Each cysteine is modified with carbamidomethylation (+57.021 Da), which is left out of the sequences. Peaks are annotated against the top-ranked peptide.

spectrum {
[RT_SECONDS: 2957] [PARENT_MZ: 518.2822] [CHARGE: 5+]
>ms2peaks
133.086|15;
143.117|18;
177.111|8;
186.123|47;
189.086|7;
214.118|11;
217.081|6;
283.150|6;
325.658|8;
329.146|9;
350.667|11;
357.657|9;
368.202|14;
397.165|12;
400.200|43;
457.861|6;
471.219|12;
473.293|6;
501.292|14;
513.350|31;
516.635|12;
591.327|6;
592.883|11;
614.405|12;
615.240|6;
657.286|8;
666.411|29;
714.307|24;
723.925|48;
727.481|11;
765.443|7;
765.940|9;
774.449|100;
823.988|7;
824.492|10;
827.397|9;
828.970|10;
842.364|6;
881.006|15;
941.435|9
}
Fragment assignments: y13++ at 774.45; y12++ at 723.93; int(NV-CO) at 186.12; y4 at 513.35; y11++ at 666.41; b6 at 714.31; y15++ at 881.01; b3 at 397.17; y13+++ at 516.64; b8++ at 471.22; int(NV) at 214.12; y6 at 727.48; y10++ at 592.88; y14++ isotope at 824.49; b5++ at 329.15; b6++ at 357.66; y13-NH3++ at 765.94; b8 at 941.44; b7 at 827.40; b5 at 657.29; y14++ at 823.99; int(TD-CO) at 189.09; y13-H2O++ at 765.44; int(TD) at 217.08
Peptide: VCHLM(+15.99)GINVTDFTRSILTPRIK, high
Mass error: -1.1 ppm
Intensity explained: 70%
Bond coverage: 11 of 21
Protein: Myosin-11 (MYH11, P35749)
Residues: 381-402
Protein's organism: Homo sapiens
Precursor neutral mass: 2586.375 Da

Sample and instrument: The sample analysed here came from Homo sapiens. Cleaved with trypsin. Fragmentation was carried out by HCD.